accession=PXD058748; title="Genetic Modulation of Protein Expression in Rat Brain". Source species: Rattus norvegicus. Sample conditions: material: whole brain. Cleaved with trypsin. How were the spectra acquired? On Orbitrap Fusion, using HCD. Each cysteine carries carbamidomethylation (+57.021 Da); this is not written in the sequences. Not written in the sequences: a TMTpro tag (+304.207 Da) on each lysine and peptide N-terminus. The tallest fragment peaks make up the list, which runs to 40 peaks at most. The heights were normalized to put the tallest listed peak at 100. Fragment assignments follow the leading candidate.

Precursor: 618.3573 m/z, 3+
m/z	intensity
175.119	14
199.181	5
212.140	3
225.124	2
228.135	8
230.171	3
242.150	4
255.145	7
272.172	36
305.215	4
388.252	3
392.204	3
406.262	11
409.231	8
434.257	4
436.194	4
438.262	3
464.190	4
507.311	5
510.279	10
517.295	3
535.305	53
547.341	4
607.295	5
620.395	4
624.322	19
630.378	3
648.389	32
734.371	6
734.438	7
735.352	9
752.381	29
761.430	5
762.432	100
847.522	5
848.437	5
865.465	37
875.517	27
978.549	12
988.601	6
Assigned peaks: 175.119 [y1], 272.172 [y2], 409.231 [y3], 510.279 [y4], 624.322 [y5], 752.381 [y6], 865.465 [y7], 978.549 [y8], 406.262 [b1], 535.305 [b2], 648.389 [b3], 762.432 [b4], 875.517 [b5], 988.601 [b6], 255.145 [y2-NH3], 392.204 [y3-NH3], 607.295 [y5-NH3], 734.371 [y6-H2O], 735.352 [y6-NH3], 848.437 [y7-NH3], 517.295 [b2-H2O], 630.378 [b3-H2O], 507.311 [a2], 620.395 [a3], 734.438 [a4], 847.522 [a5], 228.135 [internal-LN], 242.150 [internal-LQ], 305.215 [intact tag]
Ranked matches:
* TELNLLLQNTHPR: 99%
Formula: C75[13C]7H138N22[15N]2O24
Calculated mass: 1852.0491 Da
Error: +0.5 ppm
Share of listed intensity explained: 92%
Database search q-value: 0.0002
Protein match: RBR-type E3 ubiquitin transferase (Rnf31, E9PU29)
Residues: 157-169
Species: Rattus norvegicus
Observed mass: 1852.050 Da